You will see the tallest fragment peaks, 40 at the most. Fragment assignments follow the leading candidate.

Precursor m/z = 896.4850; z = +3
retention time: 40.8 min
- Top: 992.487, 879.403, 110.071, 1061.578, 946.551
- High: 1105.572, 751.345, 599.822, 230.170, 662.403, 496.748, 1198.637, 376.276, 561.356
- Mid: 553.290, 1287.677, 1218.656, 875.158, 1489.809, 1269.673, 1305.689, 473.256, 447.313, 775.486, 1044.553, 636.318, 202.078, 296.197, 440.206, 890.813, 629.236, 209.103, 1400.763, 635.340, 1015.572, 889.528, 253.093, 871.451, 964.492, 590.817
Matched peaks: 376.276: y1 +K(+229.16), 447.313: y2 +A, 561.356: y3 +N, 662.403: y4 +T, 775.486: y5 +L, 889.528: y6 +N, 946.551: y7 +G, 1061.578: y8 +N(+0.98), 1198.637: y9 +H, 599.822: y9++, 1269.673: y10 +A, 635.340: y10++, 473.256: b2 +(+229.16)-NE, 636.318: b3 +Y, 751.345: b4 +D, 879.403: b5 +Q, 992.487: b6 +I, 1105.572: b7 +I, 1218.656: b8 +L, 1305.689: b9 +S, 1489.809: b11 +IA, 871.451: b13++ +HN(+0.98), 1044.553: y8-NH3, 590.817: y9-H2O++, 1287.677: b9-H2O, 1400.763: b10-H2O, 964.492: a6, 890.813: parent-NH3+++, 209.103: AH internal, 253.093: HN(+0.98) internal, 110.071: imm. H, 230.170: whole tag
Shortlist:
1) (+229.16)-NEYDQIILSIAHN(+0.98)GNLTNAK(+229.16), 99%
Modified residues: a TMT 6/10/11-plex tag on the N-terminus, deamidation on N13 and a TMT 6/10/11-plex tag on K20
Elemental formula: C112[13C]8H193N29[15N]2O38
Monoisotopic mass: 2686.4332 Da
Precursor error: -0.0 ppm
Explained intensity: 87%
Measured neutral mass: 2686.433 Da
Residues the ladder does not order: N1-E2

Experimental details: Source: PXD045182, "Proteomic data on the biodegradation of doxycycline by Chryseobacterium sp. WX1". Material from Chryseobacterium sp. P567 was analysed. Proteins were proteolysed with trypsin. Fragmentation by HCD; spectra measured on Orbitrap Exploris 480.